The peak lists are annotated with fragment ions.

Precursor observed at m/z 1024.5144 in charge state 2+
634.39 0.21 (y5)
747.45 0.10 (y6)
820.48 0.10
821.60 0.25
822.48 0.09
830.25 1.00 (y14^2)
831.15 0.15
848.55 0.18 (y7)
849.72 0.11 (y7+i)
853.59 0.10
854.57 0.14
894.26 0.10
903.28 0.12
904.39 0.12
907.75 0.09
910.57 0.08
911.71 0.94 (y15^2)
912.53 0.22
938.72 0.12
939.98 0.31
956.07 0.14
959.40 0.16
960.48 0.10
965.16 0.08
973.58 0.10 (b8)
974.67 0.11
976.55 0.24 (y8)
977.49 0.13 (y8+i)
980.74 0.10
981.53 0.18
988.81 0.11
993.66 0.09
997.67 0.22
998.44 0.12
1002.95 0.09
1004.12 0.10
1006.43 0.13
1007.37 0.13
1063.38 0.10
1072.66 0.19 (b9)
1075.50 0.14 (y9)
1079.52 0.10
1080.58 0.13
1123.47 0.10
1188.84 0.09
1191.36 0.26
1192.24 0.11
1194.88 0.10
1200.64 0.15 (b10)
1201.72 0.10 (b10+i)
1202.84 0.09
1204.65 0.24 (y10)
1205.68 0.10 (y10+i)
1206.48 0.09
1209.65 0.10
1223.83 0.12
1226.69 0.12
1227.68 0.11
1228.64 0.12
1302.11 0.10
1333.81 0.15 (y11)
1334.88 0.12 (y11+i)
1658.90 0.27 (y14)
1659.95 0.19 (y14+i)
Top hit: ILYPDLEEVQTLDNTER [0.99]
Molecular formula: C89H142N22O33 | Calculated mass: 2047.0110 Da | Share of listed intensity explained: 45% | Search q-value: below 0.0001 | Protein match: Deoxyuridine 5'-triphosphate nucleotidohydrolase (Dut, P70583)

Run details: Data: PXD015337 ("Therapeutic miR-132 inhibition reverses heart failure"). Species of origin: Rattus norvegicus. Recorded for this sample: material: neonatal rat cardiomyocytes, membrane protein fraction. The sample was digested using trypsin. Spectrometer: Orbitrap Fusion Lumos. Fragment m/z values are accurate only to about 0.5.